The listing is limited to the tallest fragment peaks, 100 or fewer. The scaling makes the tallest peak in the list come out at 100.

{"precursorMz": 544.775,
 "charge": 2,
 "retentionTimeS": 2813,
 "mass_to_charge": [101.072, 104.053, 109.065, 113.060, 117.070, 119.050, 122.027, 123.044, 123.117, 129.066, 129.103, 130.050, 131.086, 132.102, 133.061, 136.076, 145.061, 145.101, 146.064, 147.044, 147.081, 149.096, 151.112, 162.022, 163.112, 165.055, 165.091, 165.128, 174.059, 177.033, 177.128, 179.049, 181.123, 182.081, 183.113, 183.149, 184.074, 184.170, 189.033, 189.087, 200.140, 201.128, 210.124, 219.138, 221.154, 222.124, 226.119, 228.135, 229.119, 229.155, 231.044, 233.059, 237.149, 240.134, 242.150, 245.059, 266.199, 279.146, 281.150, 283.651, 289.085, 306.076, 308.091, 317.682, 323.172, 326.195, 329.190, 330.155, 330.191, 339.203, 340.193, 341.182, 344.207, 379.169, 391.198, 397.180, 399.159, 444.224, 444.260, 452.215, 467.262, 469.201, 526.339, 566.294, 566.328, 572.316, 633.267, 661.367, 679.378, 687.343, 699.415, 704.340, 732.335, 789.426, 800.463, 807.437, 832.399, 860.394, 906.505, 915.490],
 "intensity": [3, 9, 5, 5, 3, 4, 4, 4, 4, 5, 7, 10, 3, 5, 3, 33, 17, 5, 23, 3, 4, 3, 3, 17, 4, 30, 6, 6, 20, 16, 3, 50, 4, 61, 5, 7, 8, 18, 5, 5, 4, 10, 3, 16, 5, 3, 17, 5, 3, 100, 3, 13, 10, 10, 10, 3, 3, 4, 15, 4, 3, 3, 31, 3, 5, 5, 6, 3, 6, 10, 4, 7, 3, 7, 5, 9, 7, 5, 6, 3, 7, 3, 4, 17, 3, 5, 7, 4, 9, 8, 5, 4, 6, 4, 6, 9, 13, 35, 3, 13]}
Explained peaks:
m/z 132.102: y(1) +I
m/z 229.155: y(2) +P
m/z 699.415: y(6)
m/z 800.463: y(7) +T
m/z 915.490: y(8) +D
m/z 174.059: b(1) +[Acetyl]-M
m/z 289.085: b(2) +D
m/z 633.267: b(5) +TSR
m/z 732.335: b(6) +V
m/z 860.394: b(7) +Q
m/z 339.203: y(3)-H2O
m/z 146.064: a(1)
m/z 704.340: a(6)
m/z 832.399: a(7)
m/z 444.260: internal TSRV
m/z 101.072: imm Q
m/z 104.053: imm M
Proposed peptides:
- [Acetyl]-MDTSRVQPI: 99%
Modified residues: acetylation on the N-terminus | Molecular formula: C45H77N13O16S | Intensity explained: 28% | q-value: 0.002 | Organism: Mus musculus | Precursor neutral mass: 1087.535 Da | Stretches of unproven order: S4-R5

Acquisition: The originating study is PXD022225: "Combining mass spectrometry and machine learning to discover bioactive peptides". In terms of species, the sample is from Mus musculus. Sample conditions: material: liver; strain: C57BL/KS; genotype: Lepr db/+; health: lean control; time: age 15 weeks. The peptides were analyzed without enzymatic digestion. Fragmentation by HCD.